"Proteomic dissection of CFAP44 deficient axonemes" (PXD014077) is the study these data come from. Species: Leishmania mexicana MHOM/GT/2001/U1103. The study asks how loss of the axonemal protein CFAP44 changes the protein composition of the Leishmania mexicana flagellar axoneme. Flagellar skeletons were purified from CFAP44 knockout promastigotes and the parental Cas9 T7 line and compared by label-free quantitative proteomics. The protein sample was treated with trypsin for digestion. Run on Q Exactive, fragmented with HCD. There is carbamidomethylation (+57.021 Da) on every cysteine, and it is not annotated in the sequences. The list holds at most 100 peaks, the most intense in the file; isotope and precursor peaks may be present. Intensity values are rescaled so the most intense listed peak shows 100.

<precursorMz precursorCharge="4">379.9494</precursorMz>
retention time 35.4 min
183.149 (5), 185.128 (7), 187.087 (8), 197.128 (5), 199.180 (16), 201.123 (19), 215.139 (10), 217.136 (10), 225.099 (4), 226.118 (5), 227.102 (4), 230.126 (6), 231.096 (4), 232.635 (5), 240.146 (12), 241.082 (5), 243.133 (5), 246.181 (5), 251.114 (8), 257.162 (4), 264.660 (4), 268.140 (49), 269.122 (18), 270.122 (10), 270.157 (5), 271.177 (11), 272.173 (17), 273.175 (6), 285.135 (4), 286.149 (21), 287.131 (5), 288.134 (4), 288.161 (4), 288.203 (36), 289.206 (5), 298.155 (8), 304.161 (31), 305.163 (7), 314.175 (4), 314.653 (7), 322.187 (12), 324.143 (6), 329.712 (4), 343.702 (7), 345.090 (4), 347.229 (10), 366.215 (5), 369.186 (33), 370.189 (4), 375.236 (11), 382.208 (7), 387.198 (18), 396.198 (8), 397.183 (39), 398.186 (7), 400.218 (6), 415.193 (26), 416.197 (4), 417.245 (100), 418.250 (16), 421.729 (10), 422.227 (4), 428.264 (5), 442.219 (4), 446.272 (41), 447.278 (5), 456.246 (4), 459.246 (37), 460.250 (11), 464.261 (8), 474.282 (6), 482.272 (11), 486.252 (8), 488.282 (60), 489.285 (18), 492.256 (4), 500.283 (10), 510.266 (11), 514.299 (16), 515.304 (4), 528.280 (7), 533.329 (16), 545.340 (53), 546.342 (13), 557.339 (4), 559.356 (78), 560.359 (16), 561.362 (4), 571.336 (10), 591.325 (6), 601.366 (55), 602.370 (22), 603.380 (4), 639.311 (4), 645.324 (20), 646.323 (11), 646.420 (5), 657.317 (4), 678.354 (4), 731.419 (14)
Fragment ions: 264.660 -> y_4-NH3²⁺, 268.140 -> b_2-H2O, 269.122 -> b_2-NH3, 286.149 -> b_2, 304.161 -> y_2, 305.163 -> y_2 13C, 366.215 -> y_5²⁺, 387.198 -> a_3, 397.183 -> b_3-H2O, 398.186 -> b_3-H2O 13C, 400.218 -> y_3-NH3, 415.193 -> b_3, 416.197 -> b_3 13C, 417.245 -> y_3, 418.250 -> y_3 13C, 421.729 -> y_6-H2O²⁺, 422.227 -> y_6-H2O²⁺ 13C, 428.264 -> internal WKL, 486.252 -> y_7-H2O²⁺, 500.283 -> a_4, 510.266 -> b_4-H2O, 528.280 -> b_4, 545.340 -> y_4, 546.342 -> y_4 13C, 639.311 -> b_5-H2O, 657.317 -> b_5, 731.419 -> y_5
Rank 1: ERELEEWKLER - 0.99
Mods: none
Formula: C66H105N19O22
Mass error: +0.2 ppm
Backbone bonds with an ion: 8 of 10
Precursor neutral mass: 1515.768 Da
Residues whose order the peaks leave open: E1-R2, E10-R11